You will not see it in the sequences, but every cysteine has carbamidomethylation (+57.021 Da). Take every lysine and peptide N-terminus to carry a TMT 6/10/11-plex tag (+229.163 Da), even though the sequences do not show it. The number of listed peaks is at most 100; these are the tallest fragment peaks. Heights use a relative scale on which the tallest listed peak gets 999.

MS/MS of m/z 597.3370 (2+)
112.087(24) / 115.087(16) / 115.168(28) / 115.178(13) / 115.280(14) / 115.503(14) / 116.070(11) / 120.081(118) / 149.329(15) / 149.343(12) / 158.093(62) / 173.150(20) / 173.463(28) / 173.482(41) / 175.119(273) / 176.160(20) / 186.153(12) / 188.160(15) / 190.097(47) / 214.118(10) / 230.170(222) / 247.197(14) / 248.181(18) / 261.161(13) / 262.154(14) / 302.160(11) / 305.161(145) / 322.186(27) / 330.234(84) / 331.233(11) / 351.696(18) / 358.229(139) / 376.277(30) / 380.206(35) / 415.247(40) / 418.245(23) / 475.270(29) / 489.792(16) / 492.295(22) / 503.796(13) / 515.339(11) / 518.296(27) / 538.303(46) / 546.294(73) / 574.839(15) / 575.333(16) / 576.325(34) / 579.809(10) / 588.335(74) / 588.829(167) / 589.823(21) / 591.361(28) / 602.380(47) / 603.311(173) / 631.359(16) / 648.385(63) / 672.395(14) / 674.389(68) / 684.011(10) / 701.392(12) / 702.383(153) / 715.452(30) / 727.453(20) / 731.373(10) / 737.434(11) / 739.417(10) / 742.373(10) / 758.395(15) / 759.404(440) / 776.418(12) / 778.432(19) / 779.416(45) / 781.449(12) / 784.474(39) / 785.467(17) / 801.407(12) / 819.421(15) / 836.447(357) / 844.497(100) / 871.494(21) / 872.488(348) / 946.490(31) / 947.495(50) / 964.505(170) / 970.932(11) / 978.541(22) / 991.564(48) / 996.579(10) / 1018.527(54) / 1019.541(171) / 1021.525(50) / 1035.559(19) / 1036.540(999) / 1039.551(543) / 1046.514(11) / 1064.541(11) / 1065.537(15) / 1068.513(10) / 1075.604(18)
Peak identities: y1 +R at 175.119, y2 +F at 322.186, y4 +GL at 492.295, y5 +V at 591.361, y6 +G at 648.385, y7 +M at 779.416, y8 +G at 836.447, b1 +Q at 358.229, b2 +G at 415.247, b3 +M at 546.294, b4 +G at 603.311, b5 +V at 702.383, b6 +G at 759.404, b7 +L at 872.488, b8 +F at 1019.541, y1-NH3 at 158.093, y2-NH3 at 305.161, y3-NH3 at 418.245, y4-NH3 at 475.270, y6-NH3 at 631.359, y8-NH3 at 819.421, b6-NH3 at 742.373, a1 at 330.234, a3 at 518.296, a5 at 674.389, a7 at 844.497, a8 at 991.564, p-H2O²⁺ at 588.335, p-NH3²⁺ at 588.829, internal GVG at 214.118, internal LF at 261.161, imm R-NH3 at 112.087, imm F at 120.081, cleaved tag at 230.170
Leading candidate: QGMGVGLFR
Certainty: 99%
Modified residues: only the fixed ones
Calculated mass: 1192.6590 Da
Precursor mass error: +0.4 ppm
Share of listed intensity explained: 55%
Cleavages seen: 8 of 8
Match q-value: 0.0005
Source protein: Small ribosomal subunit protein eS19 (CHLRE_02g106600v5, A8I403)
Stretches of unproven order: none

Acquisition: The sample analysed here came from Chlamydomonas reinhardtii. Conditions of this sample: material: extracellular vesicles from culture medium. The peptides come from proteins digested with trypsin. Data were collected with HCD fragmentation on Orbitrap Fusion.